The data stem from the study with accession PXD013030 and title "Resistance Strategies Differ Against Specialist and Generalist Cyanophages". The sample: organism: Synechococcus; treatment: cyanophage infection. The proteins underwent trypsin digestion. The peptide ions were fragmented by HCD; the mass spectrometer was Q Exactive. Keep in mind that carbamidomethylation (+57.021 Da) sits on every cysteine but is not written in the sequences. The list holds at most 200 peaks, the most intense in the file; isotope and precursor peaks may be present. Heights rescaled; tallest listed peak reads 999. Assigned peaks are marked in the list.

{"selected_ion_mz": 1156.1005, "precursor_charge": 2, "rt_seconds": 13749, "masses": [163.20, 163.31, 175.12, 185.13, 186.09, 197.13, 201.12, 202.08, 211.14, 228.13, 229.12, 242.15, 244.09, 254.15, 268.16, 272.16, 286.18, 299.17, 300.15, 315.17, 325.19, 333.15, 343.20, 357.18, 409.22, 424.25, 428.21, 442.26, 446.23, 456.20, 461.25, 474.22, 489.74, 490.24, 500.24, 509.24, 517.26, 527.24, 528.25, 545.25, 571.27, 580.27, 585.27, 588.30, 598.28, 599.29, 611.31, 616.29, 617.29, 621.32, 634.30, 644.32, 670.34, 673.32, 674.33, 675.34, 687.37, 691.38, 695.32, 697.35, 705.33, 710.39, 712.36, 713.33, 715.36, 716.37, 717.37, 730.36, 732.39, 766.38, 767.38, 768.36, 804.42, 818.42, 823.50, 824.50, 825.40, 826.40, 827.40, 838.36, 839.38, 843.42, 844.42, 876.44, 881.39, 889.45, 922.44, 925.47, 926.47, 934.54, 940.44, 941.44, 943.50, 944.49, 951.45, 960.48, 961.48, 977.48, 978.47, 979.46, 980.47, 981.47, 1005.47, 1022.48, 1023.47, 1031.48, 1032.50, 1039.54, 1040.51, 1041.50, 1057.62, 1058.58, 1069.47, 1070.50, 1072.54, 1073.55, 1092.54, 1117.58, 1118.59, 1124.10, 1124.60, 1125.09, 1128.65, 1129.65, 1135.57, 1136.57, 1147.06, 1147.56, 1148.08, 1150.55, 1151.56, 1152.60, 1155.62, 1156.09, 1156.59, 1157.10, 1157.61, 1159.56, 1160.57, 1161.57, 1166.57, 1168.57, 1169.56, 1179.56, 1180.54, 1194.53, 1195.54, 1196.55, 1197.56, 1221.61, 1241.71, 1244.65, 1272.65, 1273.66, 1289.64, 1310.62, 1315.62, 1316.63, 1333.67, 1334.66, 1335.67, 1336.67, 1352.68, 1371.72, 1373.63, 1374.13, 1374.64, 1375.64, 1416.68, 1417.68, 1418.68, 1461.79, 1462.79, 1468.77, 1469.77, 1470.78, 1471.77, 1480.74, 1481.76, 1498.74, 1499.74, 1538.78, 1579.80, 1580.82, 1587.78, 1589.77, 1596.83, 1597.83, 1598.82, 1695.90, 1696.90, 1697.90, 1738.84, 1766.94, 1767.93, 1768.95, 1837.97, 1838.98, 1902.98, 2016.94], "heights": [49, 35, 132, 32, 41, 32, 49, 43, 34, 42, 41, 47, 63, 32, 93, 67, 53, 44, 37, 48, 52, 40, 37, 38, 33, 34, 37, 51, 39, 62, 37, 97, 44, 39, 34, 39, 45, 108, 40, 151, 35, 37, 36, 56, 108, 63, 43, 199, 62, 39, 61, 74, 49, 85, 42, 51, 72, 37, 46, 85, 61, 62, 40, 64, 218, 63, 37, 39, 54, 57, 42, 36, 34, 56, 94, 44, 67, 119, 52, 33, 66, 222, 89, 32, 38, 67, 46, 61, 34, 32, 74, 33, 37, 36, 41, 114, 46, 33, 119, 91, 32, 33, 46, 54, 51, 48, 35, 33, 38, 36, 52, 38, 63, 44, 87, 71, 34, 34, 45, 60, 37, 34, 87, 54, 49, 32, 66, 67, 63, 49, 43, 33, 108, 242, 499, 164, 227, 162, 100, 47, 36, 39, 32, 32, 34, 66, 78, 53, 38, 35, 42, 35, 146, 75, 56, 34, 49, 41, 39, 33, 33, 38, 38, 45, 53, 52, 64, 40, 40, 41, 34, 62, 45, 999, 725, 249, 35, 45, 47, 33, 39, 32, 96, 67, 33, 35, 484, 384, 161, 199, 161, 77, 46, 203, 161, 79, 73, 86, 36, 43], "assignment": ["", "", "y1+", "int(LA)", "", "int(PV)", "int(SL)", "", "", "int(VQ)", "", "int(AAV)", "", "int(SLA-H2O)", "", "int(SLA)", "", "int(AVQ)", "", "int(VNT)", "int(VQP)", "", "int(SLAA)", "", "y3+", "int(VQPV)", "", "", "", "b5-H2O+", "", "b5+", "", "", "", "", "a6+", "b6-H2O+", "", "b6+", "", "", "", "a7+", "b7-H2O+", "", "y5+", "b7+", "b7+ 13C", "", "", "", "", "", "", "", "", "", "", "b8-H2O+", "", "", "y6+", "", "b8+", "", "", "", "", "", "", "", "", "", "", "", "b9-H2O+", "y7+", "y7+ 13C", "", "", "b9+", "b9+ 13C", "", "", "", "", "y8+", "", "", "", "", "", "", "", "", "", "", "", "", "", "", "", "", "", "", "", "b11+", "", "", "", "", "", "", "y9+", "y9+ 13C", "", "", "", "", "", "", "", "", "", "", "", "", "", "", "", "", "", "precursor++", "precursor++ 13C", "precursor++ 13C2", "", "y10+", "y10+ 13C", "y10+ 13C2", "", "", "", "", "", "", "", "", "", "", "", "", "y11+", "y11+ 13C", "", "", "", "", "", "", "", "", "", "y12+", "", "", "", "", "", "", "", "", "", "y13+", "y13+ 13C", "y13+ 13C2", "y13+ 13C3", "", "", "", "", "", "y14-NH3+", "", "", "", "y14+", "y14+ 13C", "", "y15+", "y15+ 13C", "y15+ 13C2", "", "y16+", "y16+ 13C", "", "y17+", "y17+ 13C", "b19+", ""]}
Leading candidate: AN(deam)SSLAAVQPVLSFVNTTTSFR
Assignment confidence: 0.70